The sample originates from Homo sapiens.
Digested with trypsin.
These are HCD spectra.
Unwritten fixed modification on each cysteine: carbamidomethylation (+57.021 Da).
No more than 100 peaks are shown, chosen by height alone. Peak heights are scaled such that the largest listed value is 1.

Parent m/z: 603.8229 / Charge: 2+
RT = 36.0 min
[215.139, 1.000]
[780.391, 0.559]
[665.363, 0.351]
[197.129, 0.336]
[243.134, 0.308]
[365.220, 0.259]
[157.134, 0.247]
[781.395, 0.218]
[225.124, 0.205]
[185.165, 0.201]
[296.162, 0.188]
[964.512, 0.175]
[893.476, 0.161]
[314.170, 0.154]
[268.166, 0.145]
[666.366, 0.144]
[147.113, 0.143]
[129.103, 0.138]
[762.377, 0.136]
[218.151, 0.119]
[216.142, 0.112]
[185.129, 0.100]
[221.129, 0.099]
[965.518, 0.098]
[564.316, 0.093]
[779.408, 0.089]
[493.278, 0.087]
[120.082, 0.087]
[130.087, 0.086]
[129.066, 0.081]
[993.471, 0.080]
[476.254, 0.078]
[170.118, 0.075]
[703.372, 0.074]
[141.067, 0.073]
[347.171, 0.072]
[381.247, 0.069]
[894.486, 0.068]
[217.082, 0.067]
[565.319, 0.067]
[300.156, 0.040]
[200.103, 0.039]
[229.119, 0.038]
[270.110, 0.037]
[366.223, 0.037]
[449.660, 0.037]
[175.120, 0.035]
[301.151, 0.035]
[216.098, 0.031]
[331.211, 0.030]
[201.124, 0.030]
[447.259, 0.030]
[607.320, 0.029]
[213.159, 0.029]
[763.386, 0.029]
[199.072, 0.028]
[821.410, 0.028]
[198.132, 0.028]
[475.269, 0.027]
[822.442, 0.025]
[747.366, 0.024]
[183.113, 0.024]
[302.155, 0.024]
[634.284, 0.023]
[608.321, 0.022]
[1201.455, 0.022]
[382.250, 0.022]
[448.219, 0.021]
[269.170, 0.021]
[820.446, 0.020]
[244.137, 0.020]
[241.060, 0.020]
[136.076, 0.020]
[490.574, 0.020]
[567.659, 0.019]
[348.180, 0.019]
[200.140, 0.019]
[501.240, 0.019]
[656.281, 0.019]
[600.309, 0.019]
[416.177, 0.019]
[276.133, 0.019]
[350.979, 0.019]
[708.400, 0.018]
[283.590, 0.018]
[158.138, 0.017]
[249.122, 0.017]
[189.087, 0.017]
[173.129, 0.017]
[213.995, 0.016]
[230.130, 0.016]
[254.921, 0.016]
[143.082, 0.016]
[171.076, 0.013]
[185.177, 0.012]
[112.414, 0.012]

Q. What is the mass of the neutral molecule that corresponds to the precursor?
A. (m/z − 1.00728) × 2 = 1205.631 Da.

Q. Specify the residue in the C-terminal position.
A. That is lysine (K).

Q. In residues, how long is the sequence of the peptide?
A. It has 11 residues.

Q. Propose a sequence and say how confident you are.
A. ELALN(+0.98)TAQFAK
Reliability: near certain

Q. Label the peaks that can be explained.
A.
y1+: 147.113
y2+: 218.151
y3+: 365.220
y4+: 493.278
y5+: 564.316
y6+: 665.363
y7+: 780.391
y8+: 893.476
y9+: 964.512
b2+: 243.134
b3+: 314.170
y1-H2O+: 129.103
y1-NH3+: 130.087
y2-H2O+: 200.140
y2-NH3+: 201.124
y4-H2O+: 475.269
y4-NH3+: 476.254
y7-H2O+: 762.377
b2-H2O+: 225.124
b3-H2O+: 296.162
a2+: 215.139
internal LA-CO: 157.134
internal LA: 185.129
internal N(+0.98)T-CO: 189.087
internal N(+0.98)T-H2O: 199.072
internal AQ: 200.103
internal N(+0.98)T: 217.082
internal LN(+0.98): 229.119
internal QF: 276.133
internal ALN(+0.98): 300.156
internal TAQ: 301.151
internal AQF: 347.171
internal N(+0.98)TAQ: 416.177
internal TAQF: 448.219
imm F: 120.082
internal LA-CO M+1: 158.138
a2+ M+1: 216.142
b2+ M+1: 244.137
y3+ M+1: 366.223
y5+ M+1: 565.319
y6+ M+1: 666.366
y7-H2O+ M+1: 763.386
y7+ M+1: 781.395
y8+ M+1: 894.486
y9+ M+1: 965.518

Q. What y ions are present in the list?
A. y1, y2, y3, y4, y5, y6, y7, y8 and y9.